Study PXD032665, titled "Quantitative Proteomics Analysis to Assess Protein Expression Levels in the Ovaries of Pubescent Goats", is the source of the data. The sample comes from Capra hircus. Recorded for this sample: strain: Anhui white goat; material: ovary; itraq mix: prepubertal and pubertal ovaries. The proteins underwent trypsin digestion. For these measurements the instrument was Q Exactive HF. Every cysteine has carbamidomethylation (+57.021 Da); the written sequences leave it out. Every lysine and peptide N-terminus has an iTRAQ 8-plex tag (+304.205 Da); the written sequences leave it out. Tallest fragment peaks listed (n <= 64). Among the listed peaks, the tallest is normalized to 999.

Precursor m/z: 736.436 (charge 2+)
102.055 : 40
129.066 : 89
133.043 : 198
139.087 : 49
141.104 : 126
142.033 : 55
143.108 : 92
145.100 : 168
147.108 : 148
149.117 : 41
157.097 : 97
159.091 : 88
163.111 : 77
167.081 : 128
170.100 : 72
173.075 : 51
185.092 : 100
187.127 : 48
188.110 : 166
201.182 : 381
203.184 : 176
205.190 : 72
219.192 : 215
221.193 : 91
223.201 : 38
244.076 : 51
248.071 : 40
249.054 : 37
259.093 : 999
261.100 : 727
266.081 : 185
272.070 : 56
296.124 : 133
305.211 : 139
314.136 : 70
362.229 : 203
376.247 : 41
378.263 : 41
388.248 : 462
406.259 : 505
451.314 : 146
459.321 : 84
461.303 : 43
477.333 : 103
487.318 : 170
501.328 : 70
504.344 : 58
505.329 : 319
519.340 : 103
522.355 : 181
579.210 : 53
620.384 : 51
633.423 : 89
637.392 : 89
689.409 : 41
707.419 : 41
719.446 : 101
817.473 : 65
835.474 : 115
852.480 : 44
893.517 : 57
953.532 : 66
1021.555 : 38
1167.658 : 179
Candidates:
1. TITSQWK | 0.95
Mods: only the fixed ones | Chemical formula: C53[13C]14H110N16[15N]2O18 | Calculated mass: 1470.8656 Da | Share of listed intensity explained: 19% | Bonds covered: 6 of 6 | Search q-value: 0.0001 | Observed mass: 1470.857 Da | Order not fixed by the main ion series: none
What each peak is: 451.314 -> y1; 637.392 -> y2; 852.480 -> y4; 953.532 -> y5; 406.259 -> b1; 519.340 -> b2; 620.384 -> b3; 707.419 -> b4; 835.474 -> b5; 1021.555 -> b6; 501.328 -> b2-H2O; 689.409 -> b4-H2O; 817.473 -> b5-H2O; 378.263 -> a1; 159.091 -> immonium W; 305.211 -> whole tag